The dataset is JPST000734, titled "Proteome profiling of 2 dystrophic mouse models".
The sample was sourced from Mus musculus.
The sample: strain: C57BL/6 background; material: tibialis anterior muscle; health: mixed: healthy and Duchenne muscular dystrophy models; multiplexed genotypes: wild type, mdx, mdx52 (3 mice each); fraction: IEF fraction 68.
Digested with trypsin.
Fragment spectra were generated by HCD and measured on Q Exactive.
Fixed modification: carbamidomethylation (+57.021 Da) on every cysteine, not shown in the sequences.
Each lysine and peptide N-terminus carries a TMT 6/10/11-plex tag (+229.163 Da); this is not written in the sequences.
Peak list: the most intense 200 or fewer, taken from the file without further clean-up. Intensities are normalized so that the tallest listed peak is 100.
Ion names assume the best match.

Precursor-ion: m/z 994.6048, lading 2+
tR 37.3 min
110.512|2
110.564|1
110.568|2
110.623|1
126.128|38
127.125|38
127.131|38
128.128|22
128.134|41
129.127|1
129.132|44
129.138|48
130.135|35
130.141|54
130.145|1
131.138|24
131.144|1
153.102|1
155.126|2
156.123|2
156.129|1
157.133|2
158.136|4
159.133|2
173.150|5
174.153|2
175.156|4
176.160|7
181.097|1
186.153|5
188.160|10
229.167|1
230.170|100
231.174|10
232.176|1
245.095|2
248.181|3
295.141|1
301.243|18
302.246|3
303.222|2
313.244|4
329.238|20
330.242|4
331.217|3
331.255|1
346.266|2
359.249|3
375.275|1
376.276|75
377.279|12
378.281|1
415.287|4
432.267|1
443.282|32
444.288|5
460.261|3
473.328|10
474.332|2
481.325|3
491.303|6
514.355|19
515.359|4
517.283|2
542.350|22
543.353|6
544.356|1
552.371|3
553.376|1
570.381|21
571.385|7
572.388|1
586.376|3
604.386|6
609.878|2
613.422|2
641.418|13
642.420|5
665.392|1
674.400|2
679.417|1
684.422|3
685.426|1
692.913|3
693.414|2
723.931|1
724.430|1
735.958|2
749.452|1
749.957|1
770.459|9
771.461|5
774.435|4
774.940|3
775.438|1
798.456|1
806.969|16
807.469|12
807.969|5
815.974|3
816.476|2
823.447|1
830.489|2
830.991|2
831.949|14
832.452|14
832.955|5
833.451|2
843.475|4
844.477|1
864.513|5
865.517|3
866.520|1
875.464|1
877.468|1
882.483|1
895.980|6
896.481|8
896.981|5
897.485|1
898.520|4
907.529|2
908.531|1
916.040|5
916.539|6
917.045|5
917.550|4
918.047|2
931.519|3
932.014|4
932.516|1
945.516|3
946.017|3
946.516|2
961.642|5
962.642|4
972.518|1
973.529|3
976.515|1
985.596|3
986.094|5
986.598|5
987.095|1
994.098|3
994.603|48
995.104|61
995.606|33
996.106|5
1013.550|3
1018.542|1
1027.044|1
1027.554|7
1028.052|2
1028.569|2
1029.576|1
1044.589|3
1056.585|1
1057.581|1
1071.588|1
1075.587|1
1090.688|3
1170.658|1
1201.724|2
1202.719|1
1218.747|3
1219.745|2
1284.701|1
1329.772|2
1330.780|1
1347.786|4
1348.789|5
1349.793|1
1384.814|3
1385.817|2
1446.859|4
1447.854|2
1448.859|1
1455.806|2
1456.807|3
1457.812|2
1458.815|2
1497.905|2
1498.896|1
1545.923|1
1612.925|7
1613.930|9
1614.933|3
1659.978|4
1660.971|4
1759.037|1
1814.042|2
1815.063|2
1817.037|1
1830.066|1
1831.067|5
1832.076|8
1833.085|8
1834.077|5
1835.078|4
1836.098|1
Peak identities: 376.276: y1, 491.303: y2, 604.386: y3, 961.642: y4, 1090.688: y5, 1218.747: y6, 609.878: y6²⁺, 1347.786: y7, 674.400: y7²⁺, 1446.859: y8, 723.931: y8²⁺, 1545.923: y9, 1659.978: y10, 830.489: y10²⁺, 329.238: b1, 443.282: b2, 542.350: b3, 641.418: b4, 770.459: b5, 898.520: b6, 1027.554: b7, 1384.814: b8, 692.913: b8²⁺, 1497.905: b9, 749.452: b9²⁺, 1612.925: b10, 806.969: b10²⁺, 359.249: y1-NH3, 586.376: y3-H2O, 1201.724: y6-NH3, 1329.772: y7-H2O, 665.392: y7-H2O²⁺, 798.456: b10-NH3²⁺, 301.243: a1, 415.287: a2, 514.355: a3, 613.422: a4, 985.596: p-H2O²⁺, 986.094: p-NH3²⁺, 994.603: p²⁺, 230.170: tag ion, 126.128: tag reporter, 127.125: tag reporter, 127.131: tag reporter, 128.128: tag reporter, 128.134: tag reporter, 129.127: tag reporter, 129.132: tag reporter, 129.138: tag reporter, 130.135: tag reporter, 130.141: tag reporter, 130.145: tag reporter, 131.138: tag reporter, 131.144: tag reporter, 231.174: tag ion isotope, 232.176: tag ion 2nd isotope, 302.246: a1 isotope, 330.242: b1 isotope, 377.279: y1 isotope, 378.281: y1 2nd isotope, 444.288: b2 isotope, 515.359: a3 isotope, 543.353: b3 isotope, 544.356: b3 2nd isotope, 642.420: b4 isotope, 693.414: b8²⁺ isotope, 724.430: y8²⁺ isotope, 749.957: b9²⁺ isotope, 771.461: b5 isotope, 807.469: b10²⁺ isotope, 807.969: b10²⁺ 2nd isotope, 830.991: y10²⁺ isotope, 962.642: y4 isotope, 986.598: p-NH3²⁺ isotope, 987.095: p-NH3²⁺ 2nd isotope, 995.104: p²⁺ isotope, 995.606: p²⁺ 2nd isotope, 996.106: p²⁺ 3rd isotope, 1202.719: y6-NH3 isotope, 1219.745: y6 isotope, 1330.780: y7-H2O isotope, 1348.789: y7 isotope, 1349.793: y7 2nd isotope, 1385.817: b8 isotope, 1447.854: y8 isotope, 1448.859: y8 2nd isotope, 1498.896: b9 isotope, 1613.930: b10 isotope, 1614.933: b10 2nd isotope, 1660.971: y10 isotope
Sequence: VNVVEQEKIDK (confident)
Modified residues: only the fixed ones; Formula: C80[13C]12H157N18[15N]3O26; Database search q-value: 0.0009; Observed mass: 1987.195 Da